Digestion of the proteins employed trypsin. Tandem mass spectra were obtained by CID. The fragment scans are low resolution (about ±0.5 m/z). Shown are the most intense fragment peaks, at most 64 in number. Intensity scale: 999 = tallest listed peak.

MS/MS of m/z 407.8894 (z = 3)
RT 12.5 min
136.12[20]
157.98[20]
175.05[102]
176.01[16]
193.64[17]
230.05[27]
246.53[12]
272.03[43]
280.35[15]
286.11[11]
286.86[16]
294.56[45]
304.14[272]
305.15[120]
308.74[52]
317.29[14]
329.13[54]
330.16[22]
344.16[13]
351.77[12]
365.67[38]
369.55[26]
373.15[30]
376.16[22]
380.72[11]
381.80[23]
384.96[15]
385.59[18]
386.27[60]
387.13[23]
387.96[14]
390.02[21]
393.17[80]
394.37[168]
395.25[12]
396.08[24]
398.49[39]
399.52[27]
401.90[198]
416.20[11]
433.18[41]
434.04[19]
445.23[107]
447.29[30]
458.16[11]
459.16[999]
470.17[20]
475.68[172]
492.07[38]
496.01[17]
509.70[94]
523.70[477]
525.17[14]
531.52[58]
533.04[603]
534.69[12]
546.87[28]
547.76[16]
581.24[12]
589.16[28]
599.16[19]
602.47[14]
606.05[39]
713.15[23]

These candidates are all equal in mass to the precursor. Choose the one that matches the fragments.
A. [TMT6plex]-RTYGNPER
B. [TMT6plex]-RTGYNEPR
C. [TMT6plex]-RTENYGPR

C - [TMT6plex]-RTENYGPR. The counts of b and y ions that match are 5 for A, 6 for B and 14 for C.

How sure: 0.99
Ions assigned:
mz,ion
136.12,imm(Y)
157.98,y1-NH3
175.05,y1
272.03,y2
304.14,y5++
329.13,y3
365.67,b4++
386.27,b1
401.90,precursor-H2O+++
447.29,b5++
459.16,a2
470.17,b2-NH3
475.68,b6++
492.07,y4